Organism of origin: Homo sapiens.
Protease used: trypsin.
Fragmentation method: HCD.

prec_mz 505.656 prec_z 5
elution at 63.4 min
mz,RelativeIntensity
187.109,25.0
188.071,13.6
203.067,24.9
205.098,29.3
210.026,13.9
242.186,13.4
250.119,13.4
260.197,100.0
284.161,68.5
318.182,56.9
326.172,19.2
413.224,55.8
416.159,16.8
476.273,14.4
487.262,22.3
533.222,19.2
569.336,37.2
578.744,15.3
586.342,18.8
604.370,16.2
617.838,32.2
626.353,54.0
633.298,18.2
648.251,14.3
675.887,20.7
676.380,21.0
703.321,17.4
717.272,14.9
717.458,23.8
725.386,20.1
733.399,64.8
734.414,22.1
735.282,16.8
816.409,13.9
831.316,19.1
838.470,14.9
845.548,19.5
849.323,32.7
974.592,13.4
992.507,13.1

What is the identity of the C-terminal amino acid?
That is lysine (K).

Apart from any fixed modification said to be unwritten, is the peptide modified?
Modifications to report: none.

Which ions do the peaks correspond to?
203.067: internal SD, 242.186: y2-H2O+, 260.197: y2+, 326.172: internal DPI, 416.159: b9-H2O++, 476.273: y4+, 569.336: y9++, 578.744: b12-H2O++, 604.370: y5+, 617.838: y10-NH3++, 626.353: y10++, 675.887: y11++, 717.272: b8-NH3+, 717.458: y6+, 733.399: y12++, 831.316: b9-H2O+, 838.470: y14++, 845.548: y7+, 849.323: b9+, 974.592: y8+

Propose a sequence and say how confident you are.
GGSDDSSKDPIDVNYEKLKTDIK [high]